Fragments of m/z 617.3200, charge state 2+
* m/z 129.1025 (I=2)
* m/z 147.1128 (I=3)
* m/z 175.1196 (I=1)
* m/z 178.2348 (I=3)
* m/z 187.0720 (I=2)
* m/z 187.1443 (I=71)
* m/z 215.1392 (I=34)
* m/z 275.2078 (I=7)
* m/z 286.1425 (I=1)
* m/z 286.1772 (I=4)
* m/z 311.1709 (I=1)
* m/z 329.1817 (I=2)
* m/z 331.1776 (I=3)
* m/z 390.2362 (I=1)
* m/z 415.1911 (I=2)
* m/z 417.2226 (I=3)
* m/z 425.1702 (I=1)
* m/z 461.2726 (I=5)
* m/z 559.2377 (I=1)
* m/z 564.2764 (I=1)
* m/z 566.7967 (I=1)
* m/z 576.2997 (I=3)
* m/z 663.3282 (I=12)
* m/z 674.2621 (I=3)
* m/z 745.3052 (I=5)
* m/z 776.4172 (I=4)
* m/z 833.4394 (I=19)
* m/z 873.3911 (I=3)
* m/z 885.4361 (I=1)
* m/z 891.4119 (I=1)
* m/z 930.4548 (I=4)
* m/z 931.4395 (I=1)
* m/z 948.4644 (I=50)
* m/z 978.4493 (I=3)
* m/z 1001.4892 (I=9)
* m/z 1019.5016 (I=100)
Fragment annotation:
mz,ion
147.1128,y1 +K
275.2078,y2 +K
390.2362,y3 +D
461.2726,y4 +A
576.2997,y5 +D
663.3282,y6 +S
776.4172,y7 +L
833.4394,y8 +G
417.2226,y8^2
948.4644,y9 +N[+0.9840]
1019.5016,y10 +A
566.7967,y11^2 +L
215.1392,b2 +TL
286.1772,b3 +A
129.1025,y1-H2O
930.4548,y9-H2O
931.4395,y9-NH3
1001.4892,y10-H2O
187.1443,a2
187.0720,int. AN[+0.9840]
286.1425,int. N[+0.9840]GL
Peptide: TLAN[+0.9840]GLSDADKK
Match probability: 99%
Elemental formula: C51H88N14O21; Precursor mass error: +0.5 ppm; Cleavages seen: 11 of 11; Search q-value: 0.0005; Protein: Protein claret segregational-like (LOC113506225, A0A7E5WVL1); Position in protein: 32-43; Neutral mass: 1232.625 Da

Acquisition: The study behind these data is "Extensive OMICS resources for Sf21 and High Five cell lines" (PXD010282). Species listed for the study: Spodoptera frugiperda and Trichoplusia ni. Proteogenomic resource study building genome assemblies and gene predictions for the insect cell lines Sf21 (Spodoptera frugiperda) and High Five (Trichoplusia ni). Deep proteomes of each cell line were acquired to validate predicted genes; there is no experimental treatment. The sample: strain: High Five; material: cells; extract: tryptic peptides, high pH reversed-phase prefractionated; method: MaxQuant Andromeda peak list, HCD FTMS. The protease here was trypsin. Processing: isotope clusters collapsed and converted to charge 1; other peaks left as measured.